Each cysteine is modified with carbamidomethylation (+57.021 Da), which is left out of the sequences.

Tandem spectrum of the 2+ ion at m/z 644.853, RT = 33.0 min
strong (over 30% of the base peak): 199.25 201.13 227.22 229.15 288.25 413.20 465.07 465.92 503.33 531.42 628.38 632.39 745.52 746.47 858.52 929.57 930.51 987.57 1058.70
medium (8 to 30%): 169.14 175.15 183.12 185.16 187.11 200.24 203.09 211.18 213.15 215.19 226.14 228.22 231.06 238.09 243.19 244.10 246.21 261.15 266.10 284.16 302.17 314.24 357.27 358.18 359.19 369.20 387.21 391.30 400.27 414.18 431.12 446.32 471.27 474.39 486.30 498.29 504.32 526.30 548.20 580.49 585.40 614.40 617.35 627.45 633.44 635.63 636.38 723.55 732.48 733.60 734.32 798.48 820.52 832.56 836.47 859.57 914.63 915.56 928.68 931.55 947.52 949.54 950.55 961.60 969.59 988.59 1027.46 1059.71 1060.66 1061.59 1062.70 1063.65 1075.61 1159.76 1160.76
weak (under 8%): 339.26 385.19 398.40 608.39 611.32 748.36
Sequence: ETAELIEGSIVK, 99%
Calculated monoisotopic mass: 1287.6922 Da | Intensity explained: 43% | Bond coverage: 10 of 11 | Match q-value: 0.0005 | Measured neutral mass: 1287.691 Da | Residues the ladder does not order: V11-K12
Labelled peaks:
mz,ion
203.09,a2
213.15,b2-H2O
229.15,y2-NH3
231.06,b2
246.21,y2
284.16,b3-H2O
302.17,b3
413.20,b4-H2O
414.18,b4-H2O isotope
431.12,b4
446.32,y4
486.30,y5-NH3
503.33,y5
504.32,y5 isotope
526.30,b5-H2O
580.49,y11++
614.40,y6-H2O
632.39,y6
633.44,y6 isotope
745.52,y7
746.47,y7 isotope
858.52,y8
859.57,y8 isotope
930.51,b9
931.55,b9 isotope
969.59,y9-H2O
987.57,y9
988.59,y9 isotope
1058.70,y10
1059.71,y10 isotope
1159.76,y11
1160.76,y11 isotope

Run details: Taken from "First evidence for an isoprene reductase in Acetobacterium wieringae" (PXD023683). Experimental condition: organism: enrichment culture (Acetobacterium wieringae and Comamonas sp.); material: cells; medium: H2/bicarbonate minimal medium; treatment: isoprene; time: 10 days. The proteins were cleaved with trypsin. For these measurements the instrument was Orbitrap Fusion Lumos and fragmentation was done by HCD. Low-resolution MS/MS; allow 0.5 m/z on fragment masses.